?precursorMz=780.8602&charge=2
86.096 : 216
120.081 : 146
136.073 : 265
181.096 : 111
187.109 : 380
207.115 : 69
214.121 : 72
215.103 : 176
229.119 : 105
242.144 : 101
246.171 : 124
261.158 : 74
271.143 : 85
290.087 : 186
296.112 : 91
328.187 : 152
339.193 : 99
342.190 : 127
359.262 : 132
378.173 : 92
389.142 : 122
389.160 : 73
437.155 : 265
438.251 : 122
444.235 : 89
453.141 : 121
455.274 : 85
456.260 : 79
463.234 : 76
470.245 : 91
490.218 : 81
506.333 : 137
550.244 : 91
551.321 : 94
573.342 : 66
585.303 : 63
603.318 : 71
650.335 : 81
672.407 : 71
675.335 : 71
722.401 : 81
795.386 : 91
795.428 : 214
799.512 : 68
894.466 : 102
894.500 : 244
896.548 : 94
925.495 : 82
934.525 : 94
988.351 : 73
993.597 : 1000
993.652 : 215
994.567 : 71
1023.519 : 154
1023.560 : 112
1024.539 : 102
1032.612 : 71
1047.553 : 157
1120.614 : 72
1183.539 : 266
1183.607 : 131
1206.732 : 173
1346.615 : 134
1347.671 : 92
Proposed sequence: DVYTLETFAWC(cam)R
ID confidence: weak, 60%
Precursor neutral mass: 1559.706 Da
Assignments:
mz,ion
86.10,immonium L/I
120.08,immonium F
136.07,immonium Y
187.11,a_2
215.10,b_2
378.17,b_3
1183.54,y_9
1346.62,y_10

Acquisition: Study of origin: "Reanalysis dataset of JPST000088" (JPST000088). Taxonomy: Homo sapiens. The peptides come from proteins digested with trypsin. The measurements were made on TripleTOF 5600.